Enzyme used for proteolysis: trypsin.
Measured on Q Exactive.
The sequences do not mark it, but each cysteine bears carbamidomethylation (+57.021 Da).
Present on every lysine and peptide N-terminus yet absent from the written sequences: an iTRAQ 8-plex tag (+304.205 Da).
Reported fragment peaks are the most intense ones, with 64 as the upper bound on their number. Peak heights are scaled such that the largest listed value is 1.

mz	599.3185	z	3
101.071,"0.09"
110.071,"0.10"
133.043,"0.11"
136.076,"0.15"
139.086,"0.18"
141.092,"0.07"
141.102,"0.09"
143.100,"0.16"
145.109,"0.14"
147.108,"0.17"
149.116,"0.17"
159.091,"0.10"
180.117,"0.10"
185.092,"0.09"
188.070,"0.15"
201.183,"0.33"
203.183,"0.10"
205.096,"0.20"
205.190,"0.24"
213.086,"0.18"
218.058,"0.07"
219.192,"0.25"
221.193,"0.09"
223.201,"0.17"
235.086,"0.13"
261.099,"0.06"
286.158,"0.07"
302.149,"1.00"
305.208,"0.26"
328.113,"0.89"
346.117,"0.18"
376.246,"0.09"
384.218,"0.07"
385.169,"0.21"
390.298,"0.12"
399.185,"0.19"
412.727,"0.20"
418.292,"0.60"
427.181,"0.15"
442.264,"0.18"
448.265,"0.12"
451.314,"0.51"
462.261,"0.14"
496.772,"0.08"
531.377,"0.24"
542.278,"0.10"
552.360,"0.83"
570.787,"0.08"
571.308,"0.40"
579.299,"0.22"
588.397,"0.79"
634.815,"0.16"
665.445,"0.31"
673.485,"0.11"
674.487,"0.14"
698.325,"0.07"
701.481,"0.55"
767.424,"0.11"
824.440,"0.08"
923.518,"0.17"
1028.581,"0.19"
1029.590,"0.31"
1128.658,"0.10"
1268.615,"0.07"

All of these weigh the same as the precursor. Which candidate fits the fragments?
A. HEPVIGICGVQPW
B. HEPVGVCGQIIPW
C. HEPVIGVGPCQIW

B, peptide HEPVGVCGQIIPW.

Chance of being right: 99%
Assigned peaks: imm. Q 101.071, imm. H 110.071, imm. C(cam) 133.043, imm. W 159.091, y1 205.096, b2 2+ 286.158, y2 302.149, cleaved tag 305.208, internal CGQ 346.117, b4 2+ 384.218, b5 2+ 412.727, b1 442.264, b6 2+ 462.261, b7 2+ 542.278, b8 2+ 570.787, b2 571.308, b9 2+ 634.815, b4 767.424, b5 824.440, b6 923.518, b9 1268.615